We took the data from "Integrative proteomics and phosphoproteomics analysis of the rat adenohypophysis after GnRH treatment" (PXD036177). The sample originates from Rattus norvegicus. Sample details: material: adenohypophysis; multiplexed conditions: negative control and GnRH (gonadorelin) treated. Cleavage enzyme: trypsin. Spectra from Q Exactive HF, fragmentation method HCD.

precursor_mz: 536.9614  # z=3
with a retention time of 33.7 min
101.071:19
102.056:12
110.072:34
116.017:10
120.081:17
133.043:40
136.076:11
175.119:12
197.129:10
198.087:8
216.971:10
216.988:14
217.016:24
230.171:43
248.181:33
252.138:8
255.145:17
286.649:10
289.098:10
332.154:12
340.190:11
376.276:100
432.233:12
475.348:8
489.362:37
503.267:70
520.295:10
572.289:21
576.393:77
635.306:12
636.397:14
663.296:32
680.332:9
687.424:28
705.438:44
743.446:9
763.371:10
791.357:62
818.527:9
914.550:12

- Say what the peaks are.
  101.071 is immonium Q, 102.056 is immonium E, 133.043 is immonium C(cam), 230.171 is whole tag, 289.098 is internal C(+57.02)Q, 376.276 is y1, 432.233 is b2, 489.362 is y2, 503.267 is b3, 576.393 is y3, 635.306 is a4, 663.296 is b4, 687.424 is y4-H2O, 705.438 is y4, 791.357 is b5, 818.527 is y5

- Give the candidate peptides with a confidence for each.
  (+229.16)-DSAC(+57.02)QLESLK(+229.16)
Match confidence: 99%

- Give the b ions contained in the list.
  b2, b3, b4 and b5.

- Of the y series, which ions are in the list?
  y1, y2, y3, y4 and y5.